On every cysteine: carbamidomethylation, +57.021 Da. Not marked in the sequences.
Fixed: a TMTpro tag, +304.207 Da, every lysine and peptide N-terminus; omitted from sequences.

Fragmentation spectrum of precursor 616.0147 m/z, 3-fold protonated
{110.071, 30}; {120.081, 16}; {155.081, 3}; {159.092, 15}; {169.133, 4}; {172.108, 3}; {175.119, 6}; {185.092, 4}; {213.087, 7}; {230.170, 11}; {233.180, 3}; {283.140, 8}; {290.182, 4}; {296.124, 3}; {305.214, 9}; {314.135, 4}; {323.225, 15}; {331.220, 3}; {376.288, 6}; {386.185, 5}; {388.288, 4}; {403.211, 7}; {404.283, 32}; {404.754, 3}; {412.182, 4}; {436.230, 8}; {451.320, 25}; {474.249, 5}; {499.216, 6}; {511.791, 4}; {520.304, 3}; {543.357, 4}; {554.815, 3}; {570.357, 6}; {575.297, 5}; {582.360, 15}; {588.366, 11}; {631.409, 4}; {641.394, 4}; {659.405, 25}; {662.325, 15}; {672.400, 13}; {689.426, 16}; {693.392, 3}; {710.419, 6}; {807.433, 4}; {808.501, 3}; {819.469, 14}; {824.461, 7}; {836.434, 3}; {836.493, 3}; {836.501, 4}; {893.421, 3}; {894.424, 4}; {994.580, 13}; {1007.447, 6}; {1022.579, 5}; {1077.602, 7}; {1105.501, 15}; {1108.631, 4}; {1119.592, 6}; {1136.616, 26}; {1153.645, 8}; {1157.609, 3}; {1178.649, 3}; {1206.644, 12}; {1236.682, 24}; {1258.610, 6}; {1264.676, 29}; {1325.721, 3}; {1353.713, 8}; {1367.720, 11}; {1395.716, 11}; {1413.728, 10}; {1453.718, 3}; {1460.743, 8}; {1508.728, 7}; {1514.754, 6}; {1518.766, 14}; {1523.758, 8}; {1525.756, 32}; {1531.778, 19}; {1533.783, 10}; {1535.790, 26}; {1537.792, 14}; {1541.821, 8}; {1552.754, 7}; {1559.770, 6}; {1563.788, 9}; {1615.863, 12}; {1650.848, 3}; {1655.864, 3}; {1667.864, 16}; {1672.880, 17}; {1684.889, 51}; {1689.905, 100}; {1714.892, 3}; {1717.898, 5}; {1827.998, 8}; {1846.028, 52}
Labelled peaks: 451.320 = y1 +K, 582.360 = y2 +M, 710.419 = y3 +Q, 824.461 = y4 +N, 1157.609 = y6 +FW, 689.426 = b3 +RVE, 836.493 = b4 +F, 1022.579 = b5 +W, 511.791 = b5++, 1136.616 = b6 +N, 1264.676 = b7 +Q, 1395.716 = b8 +M, 693.392 = y3-NH3, 807.433 = y4-NH3, 1367.720 = y8-H2O, 543.357 = b2-NH3, 672.400 = b3-NH3, 819.469 = b4-NH3, 1119.592 = b6-NH3, 808.501 = a4, 994.580 = a5, 1236.682 = a7, 1846.028 = parent, 120.081 = F immonium, 159.092 = W immonium, 305.214 = whole tag
Call: RVEFWNQMK (confidence 99%)
Elemental formula: C72[13C]14H134N18[15N]4O20S
Precursor mass error: +0.3 ppm
Intensity explained: 31%
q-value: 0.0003
Organism: Rattus norvegicus
Observed mass: 1845.022 Da
Stretches of unproven order: R1-E3

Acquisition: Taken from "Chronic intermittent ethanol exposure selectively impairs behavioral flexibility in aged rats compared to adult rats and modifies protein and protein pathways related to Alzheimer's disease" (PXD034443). Taxonomy: Rattus norvegicus. The digesting enzyme was trypsin. The instrument was Q Exactive HF.